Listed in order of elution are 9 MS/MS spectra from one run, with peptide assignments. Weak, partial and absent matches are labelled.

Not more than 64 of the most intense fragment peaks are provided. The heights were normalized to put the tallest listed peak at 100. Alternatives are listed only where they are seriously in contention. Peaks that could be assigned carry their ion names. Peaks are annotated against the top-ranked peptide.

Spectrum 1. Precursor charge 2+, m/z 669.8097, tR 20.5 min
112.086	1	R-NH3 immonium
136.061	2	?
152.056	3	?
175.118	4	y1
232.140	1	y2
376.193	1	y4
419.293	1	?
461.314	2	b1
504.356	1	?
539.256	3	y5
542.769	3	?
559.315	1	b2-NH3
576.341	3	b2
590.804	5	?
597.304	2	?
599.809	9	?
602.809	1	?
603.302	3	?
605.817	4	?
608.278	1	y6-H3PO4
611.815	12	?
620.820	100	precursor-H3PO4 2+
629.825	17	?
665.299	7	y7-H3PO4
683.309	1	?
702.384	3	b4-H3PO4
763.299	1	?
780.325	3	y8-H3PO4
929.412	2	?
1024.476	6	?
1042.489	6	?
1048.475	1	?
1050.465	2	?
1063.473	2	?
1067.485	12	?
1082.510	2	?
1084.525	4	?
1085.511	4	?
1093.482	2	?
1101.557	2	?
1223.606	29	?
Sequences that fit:
1. [TMTpro]-RDGS[Phospho]YGSGR 0.99

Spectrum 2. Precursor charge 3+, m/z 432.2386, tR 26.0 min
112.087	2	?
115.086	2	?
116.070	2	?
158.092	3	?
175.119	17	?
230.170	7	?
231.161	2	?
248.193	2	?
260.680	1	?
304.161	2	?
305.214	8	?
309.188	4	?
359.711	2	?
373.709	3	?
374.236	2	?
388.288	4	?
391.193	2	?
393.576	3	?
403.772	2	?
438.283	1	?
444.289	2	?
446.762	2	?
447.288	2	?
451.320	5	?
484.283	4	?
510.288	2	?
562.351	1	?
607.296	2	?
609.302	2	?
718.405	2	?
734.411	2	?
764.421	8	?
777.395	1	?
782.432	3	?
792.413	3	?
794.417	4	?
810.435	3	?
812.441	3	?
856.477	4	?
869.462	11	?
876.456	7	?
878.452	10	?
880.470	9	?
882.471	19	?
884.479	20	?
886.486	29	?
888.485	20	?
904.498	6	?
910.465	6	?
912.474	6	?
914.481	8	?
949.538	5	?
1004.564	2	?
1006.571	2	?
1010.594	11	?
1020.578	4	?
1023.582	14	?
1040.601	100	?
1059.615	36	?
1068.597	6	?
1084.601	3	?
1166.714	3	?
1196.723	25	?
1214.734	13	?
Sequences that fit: not identified

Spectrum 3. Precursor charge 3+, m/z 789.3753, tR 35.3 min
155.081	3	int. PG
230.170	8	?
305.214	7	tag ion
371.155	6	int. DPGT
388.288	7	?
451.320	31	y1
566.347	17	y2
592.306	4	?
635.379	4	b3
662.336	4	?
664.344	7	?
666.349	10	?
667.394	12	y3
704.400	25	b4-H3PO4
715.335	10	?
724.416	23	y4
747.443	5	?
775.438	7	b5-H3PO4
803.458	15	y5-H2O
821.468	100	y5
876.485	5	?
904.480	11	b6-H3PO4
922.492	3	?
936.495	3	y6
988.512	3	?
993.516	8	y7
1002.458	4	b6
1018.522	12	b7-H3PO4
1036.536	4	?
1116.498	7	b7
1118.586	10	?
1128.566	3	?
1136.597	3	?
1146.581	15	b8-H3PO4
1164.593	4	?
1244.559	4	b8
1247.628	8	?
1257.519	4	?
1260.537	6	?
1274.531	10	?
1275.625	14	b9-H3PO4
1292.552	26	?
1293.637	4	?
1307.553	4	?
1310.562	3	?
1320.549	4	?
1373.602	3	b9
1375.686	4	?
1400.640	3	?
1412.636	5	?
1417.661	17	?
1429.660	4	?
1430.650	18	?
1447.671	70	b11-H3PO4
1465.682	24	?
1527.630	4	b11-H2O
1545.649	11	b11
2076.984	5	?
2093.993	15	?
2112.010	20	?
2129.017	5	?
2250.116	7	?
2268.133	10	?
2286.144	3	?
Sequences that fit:
1. [TMTpro]-RSSS[Phospho]AENQEGDPGTDK[TMTpro] 0.90

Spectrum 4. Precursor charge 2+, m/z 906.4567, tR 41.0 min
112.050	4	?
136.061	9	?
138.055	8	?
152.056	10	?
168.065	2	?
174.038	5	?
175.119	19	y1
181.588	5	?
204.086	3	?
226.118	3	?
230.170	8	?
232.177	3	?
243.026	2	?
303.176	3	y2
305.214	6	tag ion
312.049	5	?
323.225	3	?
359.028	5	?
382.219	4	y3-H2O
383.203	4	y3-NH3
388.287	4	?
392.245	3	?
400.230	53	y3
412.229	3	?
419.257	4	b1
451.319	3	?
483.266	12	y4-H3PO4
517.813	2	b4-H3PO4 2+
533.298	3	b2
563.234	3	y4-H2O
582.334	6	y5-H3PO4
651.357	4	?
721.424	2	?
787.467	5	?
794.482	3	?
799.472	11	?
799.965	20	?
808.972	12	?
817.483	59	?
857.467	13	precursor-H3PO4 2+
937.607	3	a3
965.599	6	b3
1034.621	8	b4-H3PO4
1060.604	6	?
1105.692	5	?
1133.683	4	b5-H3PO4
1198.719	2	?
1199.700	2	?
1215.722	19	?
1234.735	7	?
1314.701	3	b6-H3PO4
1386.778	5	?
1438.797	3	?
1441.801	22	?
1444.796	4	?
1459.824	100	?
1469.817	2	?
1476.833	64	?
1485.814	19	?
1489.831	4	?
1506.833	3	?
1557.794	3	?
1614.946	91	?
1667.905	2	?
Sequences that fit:
1. [TMTpro]-NNK[TMTpro]S[Phospho]VT[Phospho]PQR 0.99

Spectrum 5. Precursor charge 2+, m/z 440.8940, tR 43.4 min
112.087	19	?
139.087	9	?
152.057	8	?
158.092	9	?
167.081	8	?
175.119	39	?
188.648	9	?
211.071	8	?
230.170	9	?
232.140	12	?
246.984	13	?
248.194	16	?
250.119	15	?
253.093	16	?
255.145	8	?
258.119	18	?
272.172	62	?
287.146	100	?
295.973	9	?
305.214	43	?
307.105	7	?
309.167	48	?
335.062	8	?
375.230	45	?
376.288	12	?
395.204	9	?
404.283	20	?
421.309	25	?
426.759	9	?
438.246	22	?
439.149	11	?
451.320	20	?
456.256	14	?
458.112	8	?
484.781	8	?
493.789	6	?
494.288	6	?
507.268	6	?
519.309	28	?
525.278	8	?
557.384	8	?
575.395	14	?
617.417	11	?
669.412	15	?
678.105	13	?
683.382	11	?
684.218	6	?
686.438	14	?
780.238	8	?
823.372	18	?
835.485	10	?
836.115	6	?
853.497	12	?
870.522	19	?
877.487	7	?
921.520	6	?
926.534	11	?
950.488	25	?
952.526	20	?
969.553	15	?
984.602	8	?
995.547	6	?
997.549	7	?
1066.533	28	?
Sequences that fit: unassigned

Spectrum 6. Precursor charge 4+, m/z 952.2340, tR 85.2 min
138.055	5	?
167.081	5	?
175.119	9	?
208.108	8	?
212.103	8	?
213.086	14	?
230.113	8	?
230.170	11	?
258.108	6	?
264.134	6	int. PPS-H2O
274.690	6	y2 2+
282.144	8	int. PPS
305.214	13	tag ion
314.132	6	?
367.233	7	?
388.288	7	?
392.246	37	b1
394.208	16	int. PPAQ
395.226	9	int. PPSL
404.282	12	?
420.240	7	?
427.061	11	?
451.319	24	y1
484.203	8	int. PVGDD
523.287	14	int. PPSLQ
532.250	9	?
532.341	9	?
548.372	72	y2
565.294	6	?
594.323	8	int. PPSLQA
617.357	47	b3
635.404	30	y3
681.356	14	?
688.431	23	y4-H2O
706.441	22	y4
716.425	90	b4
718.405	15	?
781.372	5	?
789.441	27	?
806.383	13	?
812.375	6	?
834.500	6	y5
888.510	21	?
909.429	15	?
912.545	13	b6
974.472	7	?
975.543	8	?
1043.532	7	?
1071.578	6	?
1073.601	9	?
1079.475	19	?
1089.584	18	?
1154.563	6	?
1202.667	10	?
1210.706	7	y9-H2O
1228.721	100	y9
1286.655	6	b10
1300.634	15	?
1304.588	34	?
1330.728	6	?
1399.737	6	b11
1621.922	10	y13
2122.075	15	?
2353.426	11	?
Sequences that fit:
1. [TMTpro]-SPQVPVGDDSLQNTTSSS[Phospho]PPAQPPSLQASPK[TMTpro] 0.50
2. [TMTpro]-SPQVPVGDDSLQNTTS[Phospho]SSPPAQPPSLQASPK[TMTpro] 0.15
3. [TMTpro]-SPQVPVGDDSLQNTTSS[Phospho]SPPAQPPSLQASPK[TMTpro] 0.10
4. [TMTpro]-SPQVPVGDDSLQNT[Phospho]TSSSPPAQPPSLQASPK[TMTpro] 0.05

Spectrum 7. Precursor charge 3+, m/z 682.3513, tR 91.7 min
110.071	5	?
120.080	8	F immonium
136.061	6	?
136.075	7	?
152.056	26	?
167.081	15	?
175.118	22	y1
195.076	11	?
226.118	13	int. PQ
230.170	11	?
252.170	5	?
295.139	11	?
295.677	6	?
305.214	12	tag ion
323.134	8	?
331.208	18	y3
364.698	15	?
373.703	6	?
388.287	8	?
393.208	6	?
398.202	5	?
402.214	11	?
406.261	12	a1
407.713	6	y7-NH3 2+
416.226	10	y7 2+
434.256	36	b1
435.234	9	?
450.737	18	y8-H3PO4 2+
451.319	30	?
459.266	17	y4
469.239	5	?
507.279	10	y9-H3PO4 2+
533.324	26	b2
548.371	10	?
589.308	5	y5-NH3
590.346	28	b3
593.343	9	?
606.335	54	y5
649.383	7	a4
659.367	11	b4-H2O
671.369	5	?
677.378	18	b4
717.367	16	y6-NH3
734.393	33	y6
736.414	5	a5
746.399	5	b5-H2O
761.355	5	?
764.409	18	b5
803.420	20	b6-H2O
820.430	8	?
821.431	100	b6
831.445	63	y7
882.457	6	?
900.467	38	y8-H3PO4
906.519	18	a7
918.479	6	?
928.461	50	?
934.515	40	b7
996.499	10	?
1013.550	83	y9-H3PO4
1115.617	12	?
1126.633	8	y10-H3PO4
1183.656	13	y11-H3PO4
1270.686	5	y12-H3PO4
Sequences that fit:
1. [TMTpro]-EVGSSGLLS[Phospho]PQFQGVR 0.99

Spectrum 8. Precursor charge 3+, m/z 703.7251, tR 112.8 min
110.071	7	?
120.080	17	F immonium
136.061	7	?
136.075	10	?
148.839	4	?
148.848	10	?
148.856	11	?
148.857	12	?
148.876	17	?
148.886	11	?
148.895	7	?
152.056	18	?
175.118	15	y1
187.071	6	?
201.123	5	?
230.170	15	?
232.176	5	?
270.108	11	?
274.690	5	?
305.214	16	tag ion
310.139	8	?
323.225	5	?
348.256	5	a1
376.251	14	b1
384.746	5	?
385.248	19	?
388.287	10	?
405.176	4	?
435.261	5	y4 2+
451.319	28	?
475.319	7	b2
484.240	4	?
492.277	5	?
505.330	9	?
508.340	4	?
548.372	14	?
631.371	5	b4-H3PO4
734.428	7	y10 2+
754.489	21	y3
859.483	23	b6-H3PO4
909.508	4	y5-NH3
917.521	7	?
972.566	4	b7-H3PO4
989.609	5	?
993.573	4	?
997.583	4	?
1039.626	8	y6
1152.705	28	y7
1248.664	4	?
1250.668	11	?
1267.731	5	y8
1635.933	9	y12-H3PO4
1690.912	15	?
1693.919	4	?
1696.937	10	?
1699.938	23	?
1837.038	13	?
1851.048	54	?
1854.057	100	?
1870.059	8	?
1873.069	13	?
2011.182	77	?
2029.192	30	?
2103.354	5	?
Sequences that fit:
1. [TMTpro]-AVS[Phospho]SLDILGDFK[TMTpro]R 0.90
2. [TMTpro]-AVSS[Phospho]LDILGDFK[TMTpro]R 0.10

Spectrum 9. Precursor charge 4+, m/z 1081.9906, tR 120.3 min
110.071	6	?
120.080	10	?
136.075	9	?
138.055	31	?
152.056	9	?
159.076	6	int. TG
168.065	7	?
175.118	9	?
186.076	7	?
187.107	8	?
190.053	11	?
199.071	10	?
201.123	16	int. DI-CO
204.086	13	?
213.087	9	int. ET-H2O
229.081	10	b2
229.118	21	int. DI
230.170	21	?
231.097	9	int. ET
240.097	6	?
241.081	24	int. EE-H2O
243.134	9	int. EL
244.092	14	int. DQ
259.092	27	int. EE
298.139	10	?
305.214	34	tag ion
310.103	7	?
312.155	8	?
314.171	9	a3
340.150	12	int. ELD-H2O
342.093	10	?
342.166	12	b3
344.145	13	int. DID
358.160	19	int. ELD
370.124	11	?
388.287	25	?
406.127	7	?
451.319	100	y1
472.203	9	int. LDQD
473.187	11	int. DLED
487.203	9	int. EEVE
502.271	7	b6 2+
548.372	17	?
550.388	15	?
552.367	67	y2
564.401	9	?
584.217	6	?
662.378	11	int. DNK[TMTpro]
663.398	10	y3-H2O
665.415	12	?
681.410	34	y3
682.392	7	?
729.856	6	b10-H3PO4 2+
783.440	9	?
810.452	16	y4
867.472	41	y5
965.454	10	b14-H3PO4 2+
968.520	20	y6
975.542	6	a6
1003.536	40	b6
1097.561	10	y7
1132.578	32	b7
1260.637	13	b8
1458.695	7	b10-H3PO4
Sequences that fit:
1. [Acetyl]-ADIDNK[TMTpro]EQS[Phospho]ELDQDLEDVEEVEEEETGEETK[TMTpro] 0.90

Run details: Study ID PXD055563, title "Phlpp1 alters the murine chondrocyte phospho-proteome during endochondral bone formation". Origin (species): Mus musculus. Experimental condition: material: chondrocytes; extract: phosphopeptide enriched (Fe-NTA); fraction: 08. Peptides were generated by digestion with trypsin. What were the spectra measured on? Orbitrap Fusion Lumos.